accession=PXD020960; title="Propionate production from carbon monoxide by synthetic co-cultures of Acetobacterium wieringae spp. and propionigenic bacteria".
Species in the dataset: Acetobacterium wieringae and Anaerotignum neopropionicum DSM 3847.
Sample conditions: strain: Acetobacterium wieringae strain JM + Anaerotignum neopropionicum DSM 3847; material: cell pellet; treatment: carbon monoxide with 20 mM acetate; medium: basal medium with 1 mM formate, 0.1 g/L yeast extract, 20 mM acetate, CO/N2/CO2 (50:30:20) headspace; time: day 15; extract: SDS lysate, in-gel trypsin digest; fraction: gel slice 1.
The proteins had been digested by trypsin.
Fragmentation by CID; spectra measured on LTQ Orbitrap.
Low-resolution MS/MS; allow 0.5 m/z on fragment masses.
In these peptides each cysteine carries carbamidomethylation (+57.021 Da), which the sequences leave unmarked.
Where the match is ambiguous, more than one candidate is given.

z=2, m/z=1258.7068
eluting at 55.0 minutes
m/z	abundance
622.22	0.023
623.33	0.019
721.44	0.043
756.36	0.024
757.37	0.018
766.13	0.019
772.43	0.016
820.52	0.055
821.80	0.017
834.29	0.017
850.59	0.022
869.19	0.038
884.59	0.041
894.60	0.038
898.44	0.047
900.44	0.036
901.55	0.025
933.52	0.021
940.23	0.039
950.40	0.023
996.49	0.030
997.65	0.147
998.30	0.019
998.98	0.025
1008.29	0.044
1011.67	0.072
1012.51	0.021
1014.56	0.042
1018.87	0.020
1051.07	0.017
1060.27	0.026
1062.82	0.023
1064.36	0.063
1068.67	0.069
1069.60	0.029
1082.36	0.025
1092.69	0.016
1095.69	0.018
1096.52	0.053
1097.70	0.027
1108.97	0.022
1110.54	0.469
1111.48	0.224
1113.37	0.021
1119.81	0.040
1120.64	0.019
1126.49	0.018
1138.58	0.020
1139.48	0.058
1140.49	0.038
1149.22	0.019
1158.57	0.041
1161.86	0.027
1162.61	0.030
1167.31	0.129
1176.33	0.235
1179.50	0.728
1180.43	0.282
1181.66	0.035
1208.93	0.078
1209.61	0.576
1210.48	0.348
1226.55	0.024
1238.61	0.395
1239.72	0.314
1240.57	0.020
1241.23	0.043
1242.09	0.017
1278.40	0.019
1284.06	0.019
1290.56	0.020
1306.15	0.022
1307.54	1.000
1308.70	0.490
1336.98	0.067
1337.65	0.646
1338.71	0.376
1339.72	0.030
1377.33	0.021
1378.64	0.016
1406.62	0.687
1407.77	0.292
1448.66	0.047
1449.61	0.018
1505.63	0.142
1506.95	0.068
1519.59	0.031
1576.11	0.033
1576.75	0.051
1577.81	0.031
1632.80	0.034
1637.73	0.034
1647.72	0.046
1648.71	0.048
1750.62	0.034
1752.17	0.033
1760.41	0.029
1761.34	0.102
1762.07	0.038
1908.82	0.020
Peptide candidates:
* IFEPIGVIAAVVPTTNPTSTTIFK | 0.90
Chemical formula: C118H190N26O34; Monoisotopic mass: 2515.3938 Da; Intensity explained: 41%; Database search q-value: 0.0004; Taxon: Anaerotignum neopropionicum; Neutral mass: 2515.399 Da
Peak identities:
y9 1008.29
y12 +PTT 1307.54
y13 +V 1406.62
y14 +V 1505.63
y15 +A 1576.75
y16 +A 1647.72
b7 756.36
b11 1110.54
b12 +V 1209.61
b14 +PT 1407.77
y12-NH3 1290.56
b11 iso1 1111.48
y12 iso1 1308.70
y15 iso1 1577.81
y16 iso1 1648.71